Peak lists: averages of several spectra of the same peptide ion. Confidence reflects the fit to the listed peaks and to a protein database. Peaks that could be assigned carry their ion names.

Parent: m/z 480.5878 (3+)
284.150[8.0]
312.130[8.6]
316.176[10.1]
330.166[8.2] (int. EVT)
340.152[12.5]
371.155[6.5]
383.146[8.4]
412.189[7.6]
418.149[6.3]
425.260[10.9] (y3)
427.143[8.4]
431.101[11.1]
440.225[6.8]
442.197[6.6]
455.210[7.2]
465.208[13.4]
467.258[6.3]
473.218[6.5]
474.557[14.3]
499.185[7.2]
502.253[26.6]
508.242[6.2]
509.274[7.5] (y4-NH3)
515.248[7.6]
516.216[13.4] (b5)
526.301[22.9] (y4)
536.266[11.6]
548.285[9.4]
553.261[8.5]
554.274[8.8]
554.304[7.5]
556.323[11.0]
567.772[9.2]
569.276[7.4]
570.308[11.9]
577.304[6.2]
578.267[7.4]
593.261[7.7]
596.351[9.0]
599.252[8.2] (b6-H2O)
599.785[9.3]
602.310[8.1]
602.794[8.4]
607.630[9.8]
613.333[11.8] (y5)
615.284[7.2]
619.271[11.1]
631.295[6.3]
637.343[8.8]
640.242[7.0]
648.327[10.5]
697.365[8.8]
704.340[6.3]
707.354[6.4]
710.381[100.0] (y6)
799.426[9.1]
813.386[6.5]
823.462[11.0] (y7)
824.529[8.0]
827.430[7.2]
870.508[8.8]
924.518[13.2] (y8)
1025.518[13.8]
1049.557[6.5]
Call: SAEEVTLPSTLHR
Assignment confidence: 0.99
Elemental formula: C61H102N18O22 | Matched intensity: 30% | Cleavages seen: 6 of 12 | Residues the ladder does not order: S1-V5, L11-R13

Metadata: The sample comes from Zea mays. The experiment used CID for fragmentation.